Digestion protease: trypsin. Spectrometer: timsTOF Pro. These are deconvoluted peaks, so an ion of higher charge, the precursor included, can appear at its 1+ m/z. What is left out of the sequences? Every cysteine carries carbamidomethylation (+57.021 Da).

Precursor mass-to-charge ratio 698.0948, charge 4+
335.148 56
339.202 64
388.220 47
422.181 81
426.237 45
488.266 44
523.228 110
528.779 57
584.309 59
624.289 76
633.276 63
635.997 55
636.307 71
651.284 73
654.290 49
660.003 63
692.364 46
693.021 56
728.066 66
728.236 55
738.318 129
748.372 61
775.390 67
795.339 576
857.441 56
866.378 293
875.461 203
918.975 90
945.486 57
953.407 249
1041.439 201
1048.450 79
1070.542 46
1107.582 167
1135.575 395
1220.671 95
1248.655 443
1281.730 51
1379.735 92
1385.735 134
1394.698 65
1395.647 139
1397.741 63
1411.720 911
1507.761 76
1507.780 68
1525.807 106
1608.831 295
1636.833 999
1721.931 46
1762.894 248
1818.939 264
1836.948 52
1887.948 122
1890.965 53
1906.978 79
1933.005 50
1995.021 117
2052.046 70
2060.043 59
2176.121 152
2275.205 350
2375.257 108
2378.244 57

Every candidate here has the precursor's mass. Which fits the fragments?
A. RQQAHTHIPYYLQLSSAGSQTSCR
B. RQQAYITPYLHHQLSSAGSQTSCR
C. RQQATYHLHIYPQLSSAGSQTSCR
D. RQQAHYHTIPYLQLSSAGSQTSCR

Candidate C, RQQATYHLHIYPQLSSAGSQTSCR. The number of matched b and y ions is 14 for A, 14 for B, 18 for C and 15 for D.

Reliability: confident, 99%
Fragment ions:
m/z 335.148: y(2)
m/z 339.202: internal-PQL
m/z 422.181: y(3)
m/z 426.237: internal-PQLS
m/z 523.228: y(4)
m/z 633.276: y(5)-H2O
m/z 651.284: y(5)
m/z 738.318: y(6)
m/z 748.372: b(6)
m/z 795.339: y(7)
m/z 866.378: y(8)
m/z 875.461: b(14)++
m/z 918.975: b(15)++
m/z 953.407: y(9)
m/z 1107.582: a(9)
m/z 1135.575: b(9)
m/z 1248.655: b(10)
m/z 1394.698: b(11)-NH3
m/z 1411.720: b(11)
m/z 1608.831: a(13)
m/z 1636.833: b(13)
m/z 1818.939: b(15)-H2O
m/z 1836.948: b(15)
m/z 1995.021: b(17)
m/z 2052.046: b(18)